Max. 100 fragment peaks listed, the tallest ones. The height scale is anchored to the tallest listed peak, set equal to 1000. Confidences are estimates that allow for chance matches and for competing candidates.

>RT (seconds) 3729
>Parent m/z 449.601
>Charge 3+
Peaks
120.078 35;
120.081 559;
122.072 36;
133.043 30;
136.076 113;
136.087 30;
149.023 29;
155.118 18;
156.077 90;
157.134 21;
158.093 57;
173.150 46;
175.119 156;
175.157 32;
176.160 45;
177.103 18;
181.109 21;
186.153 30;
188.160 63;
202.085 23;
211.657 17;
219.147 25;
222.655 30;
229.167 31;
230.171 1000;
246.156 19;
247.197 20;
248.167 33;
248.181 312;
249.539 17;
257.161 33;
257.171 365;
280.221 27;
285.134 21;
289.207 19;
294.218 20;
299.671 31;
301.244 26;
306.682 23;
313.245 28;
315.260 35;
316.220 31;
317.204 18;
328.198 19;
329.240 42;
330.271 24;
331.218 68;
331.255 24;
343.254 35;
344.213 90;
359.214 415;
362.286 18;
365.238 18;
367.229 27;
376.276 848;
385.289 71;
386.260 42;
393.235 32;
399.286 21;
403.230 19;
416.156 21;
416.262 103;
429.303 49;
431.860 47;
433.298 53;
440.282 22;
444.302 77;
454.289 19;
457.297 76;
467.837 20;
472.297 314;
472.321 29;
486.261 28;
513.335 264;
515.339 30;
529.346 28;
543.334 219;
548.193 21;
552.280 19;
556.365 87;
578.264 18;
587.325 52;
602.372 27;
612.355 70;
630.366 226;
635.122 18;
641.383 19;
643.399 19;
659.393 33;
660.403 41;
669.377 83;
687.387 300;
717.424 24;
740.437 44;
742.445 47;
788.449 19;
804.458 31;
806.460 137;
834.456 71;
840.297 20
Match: [+229.1629]-EIASGFHK[+229.1629]
Conf.: 99%
PTMs: a TMT 6/10/11-plex tag on the N-terminus and a TMT 6/10/11-plex tag on K8; Chemical formula: C56[13C]8H101N13[15N]2O16; Bond coverage: 7 of 7; Protein match: Membrane-bound acylglycerophosphatidylinositol O-acyltransferase MBOAT7 (Mboat7, Q8CHK3); Position in protein: 129-136; Precursor neutral mass: 1345.781 Da; Order not shown by the fragments: none
Fragment ions: 120.08 Imm-F, 230.17 cleaved tag, 257.17 y2^2+, 285.13 internal FH, 331.22 a1, 359.21 b1, 376.28 y1, 444.30 a2, 454.29 b2-H2O, 472.30 b2, 486.26 b7^2+, 513.34 y2, 515.34 a3, 543.33 b3, 602.37 a4, 612.36 b4-H2O, 630.37 b4, 659.39 a5, 660.40 y3, 669.38 b5-H2O, 687.39 b5, 717.42 y4, 804.46 y5, 806.46 a6, 834.46 b6

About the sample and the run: The sample was taken from Mus musculus. The protease used was trypsin. MS used: Orbitrap Fusion Lumos.